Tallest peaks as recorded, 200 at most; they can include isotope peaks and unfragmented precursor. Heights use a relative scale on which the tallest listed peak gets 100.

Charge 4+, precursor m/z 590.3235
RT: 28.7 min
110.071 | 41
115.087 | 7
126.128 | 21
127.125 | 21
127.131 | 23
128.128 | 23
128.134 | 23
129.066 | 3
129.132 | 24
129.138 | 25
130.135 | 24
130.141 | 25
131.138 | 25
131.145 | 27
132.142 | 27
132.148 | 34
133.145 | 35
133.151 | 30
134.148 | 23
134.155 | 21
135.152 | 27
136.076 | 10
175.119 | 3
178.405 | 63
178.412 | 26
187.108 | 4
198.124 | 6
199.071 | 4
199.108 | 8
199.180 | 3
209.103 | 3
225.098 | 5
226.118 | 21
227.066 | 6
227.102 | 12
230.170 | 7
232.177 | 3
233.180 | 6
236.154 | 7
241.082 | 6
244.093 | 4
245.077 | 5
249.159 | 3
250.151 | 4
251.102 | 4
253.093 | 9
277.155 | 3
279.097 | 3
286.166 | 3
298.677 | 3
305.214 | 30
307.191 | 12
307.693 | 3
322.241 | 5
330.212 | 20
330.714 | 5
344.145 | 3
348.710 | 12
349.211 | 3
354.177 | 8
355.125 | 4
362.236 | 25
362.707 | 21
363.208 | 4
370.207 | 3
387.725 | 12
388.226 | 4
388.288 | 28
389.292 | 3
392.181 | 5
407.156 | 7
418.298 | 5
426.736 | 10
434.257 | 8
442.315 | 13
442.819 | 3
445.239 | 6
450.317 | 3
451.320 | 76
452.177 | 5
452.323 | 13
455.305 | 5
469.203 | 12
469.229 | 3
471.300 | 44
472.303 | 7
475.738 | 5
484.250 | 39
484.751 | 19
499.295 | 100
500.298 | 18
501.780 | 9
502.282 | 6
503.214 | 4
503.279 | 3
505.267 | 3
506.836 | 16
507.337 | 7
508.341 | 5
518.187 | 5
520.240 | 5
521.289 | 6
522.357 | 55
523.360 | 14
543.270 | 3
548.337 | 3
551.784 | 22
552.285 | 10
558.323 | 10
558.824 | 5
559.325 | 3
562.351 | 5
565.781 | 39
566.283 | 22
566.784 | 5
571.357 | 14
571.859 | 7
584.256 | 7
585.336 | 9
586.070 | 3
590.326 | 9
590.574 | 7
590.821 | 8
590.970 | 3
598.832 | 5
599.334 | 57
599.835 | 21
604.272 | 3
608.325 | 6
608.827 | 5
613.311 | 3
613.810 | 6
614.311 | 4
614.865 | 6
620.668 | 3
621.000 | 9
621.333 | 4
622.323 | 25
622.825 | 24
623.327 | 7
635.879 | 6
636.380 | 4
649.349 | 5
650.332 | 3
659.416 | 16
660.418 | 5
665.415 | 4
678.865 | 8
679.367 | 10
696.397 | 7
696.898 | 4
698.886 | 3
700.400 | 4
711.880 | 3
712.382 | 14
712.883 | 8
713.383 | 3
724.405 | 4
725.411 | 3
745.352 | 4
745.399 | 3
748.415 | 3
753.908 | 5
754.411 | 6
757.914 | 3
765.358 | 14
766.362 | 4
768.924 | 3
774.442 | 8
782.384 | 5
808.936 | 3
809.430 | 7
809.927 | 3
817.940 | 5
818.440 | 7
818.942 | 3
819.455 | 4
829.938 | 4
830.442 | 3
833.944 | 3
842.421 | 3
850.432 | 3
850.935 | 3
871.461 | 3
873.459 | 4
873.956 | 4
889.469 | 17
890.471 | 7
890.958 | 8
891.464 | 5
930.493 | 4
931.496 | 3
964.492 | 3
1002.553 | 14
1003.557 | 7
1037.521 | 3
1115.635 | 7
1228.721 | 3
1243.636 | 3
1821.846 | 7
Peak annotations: y1 +K[+304.2071] (451.320); y2 +A (522.357); y3 +H (659.416); y3++ (330.212); y4 +D (774.442); y4++ (387.725); y5 +D (889.469); y5++ (445.239); y6 +I (1002.553); y6++ (501.780); y7 +I (1115.635); y7++ (558.323); y8 +L (1228.721); y8++ (614.865); y9++ +Y (696.397); y10++ +D (753.908); y11++ +Q (817.940); y13++ +PQ (930.493); y13+++ (620.668); b1 +[+304.2071]-G (362.236); b2 +H (499.295); b2++ (250.151); b3++ +P (298.677); b4 +Q (724.405); b4++ (362.707); b5++ +Q (426.736); b6++ +D (484.250); b7++ +Y (565.781); b8 +L (1243.636); b8++ (622.323); b9++ +I (678.865); b12++ +IDD (850.432); y5-H2O (871.461); y10-NH3++ (745.399); y11-H2O++ (808.936); y11-NH3++ (809.430); y12-NH3++ (873.459); b6-NH3++ (475.738); b8-NH3++ (613.810); a2 (471.300); precursor-NH3++++ (586.070); precursor++++ (590.326); internal-PQ-CO (198.124); internal-HA (209.103); internal-DH-CO (225.098); internal-PQ (226.118); internal-QD (244.093); internal-YL-CO (249.159); internal-DY-CO (251.102); internal-DH (253.093); internal-YL (277.155); internal-DY (279.097); internal-IDD (344.145); internal-PQQ (354.177); internal-DYL (392.181); internal-QDY (407.156); internal-PQQD (469.203); internal-DYLI (505.267); internal-QDYL (520.240); internal-PQQDYL (745.352); imm(H) (110.071); imm(Y) (136.076); cleaved tag (305.214); reporter (126.128); reporter (127.125); reporter (127.131); reporter (128.128); reporter (128.134); reporter (129.132); reporter (129.138); reporter (130.135); reporter (130.141); reporter (131.138); reporter (131.145); reporter (132.142); reporter (132.148); reporter (133.145); reporter (133.151); reporter (134.148); reporter (134.155); reporter (135.152); y3++ iso1 (330.714); b4++ iso1 (363.208); y4++ iso1 (388.226); y1 iso1 (452.323); a2 iso1 (472.303); b6++ iso1 (484.751); b2 iso1 (500.298); y6++ iso1 (502.282); y2 iso1 (523.360); y7++ iso1 (558.824); y7++ iso2 (559.325); b7++ iso1 (566.283); b7++ iso2 (566.784); precursor++++ iso1 (590.574); precursor++++ iso2 (590.821); b8-NH3++ iso1 (614.311); b8++ iso1 (622.825); b8++ iso2 (623.327); y3 iso1 (660.418); b9++ iso1 (679.367); y9++ iso1 (696.898); b4 iso1 (725.411); y10++ iso1 (754.411); y11-NH3++ iso1 (809.927); y11++ iso1 (818.440); y11++ iso2 (818.942); b12++ iso1 (850.935); y12-NH3++ iso1 (873.956); y5 iso1 (890.471); y6 iso1 (1003.557)
First choice: [+304.2071]-GHPQQDYLIIDDHAK[+304.2071]
Confidence: secure, 99%
Mods: a TMTpro tag on the N-terminus and a TMTpro tag on K15 | Mass error: +1.0 ppm | Explained intensity: 70% | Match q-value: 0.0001 | Measured neutral mass: 2357.265 Da | Residues whose order the peaks leave open: none

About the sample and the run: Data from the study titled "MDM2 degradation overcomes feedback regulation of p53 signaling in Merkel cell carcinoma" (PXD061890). The sample was obtained from Homo sapiens. The proteins were cleaved with trypsin. Instrument = Orbitrap Fusion Lumos; fragmentation = HCD.